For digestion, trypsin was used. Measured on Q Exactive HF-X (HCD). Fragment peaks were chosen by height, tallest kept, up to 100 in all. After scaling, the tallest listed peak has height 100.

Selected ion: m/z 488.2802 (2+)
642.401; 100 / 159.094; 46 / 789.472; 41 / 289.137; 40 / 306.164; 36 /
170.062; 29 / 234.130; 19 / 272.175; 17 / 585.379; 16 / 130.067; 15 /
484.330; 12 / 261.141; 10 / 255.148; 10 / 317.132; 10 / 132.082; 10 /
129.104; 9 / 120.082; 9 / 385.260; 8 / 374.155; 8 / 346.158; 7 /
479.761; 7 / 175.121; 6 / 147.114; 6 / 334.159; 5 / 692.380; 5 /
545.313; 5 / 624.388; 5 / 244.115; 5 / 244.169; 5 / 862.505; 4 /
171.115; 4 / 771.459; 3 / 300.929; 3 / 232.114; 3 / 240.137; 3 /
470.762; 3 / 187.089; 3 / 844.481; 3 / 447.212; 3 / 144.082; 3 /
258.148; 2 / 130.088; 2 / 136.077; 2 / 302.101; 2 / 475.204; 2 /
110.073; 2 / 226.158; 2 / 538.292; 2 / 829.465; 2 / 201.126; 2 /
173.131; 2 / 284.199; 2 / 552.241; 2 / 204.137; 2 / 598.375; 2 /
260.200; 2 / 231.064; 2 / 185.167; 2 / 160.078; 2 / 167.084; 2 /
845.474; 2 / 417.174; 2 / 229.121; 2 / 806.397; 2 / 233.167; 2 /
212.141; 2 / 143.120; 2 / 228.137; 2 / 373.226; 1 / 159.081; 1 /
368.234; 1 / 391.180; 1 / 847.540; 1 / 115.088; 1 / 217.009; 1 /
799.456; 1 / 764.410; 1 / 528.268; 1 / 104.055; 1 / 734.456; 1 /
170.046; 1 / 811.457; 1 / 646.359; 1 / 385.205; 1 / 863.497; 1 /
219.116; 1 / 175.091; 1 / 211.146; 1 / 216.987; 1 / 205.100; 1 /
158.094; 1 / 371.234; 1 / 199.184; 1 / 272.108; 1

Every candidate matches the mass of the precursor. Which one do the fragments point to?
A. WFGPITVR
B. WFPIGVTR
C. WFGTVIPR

Candidate C: WFGTVIPR. Totals of matched b and y ions: 6 for A, 4 for B and 9 for C.

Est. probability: 99%
Peak annotations: 175.121 y1, 272.175 y2, 385.260 y3, 484.330 y4, 585.379 y5, 642.401 y6, 789.472 y7, 334.159 b2, 391.180 b3, 158.094 y1-NH3, 255.148 y2-NH3, 368.234 y3-NH3, 624.388 y6-H2O, 771.459 y7-H2O, 306.164 a2, 479.761 precursor-NH3++, 173.131 internal-TV-CO, 201.126 internal-TV, 205.100 internal-FG, 211.146 internal-IP, 240.137 internal-GTV-H2O, 258.148 internal-GTV, 371.234 internal-GTVI, 120.082 immonium F, 159.094 immonium W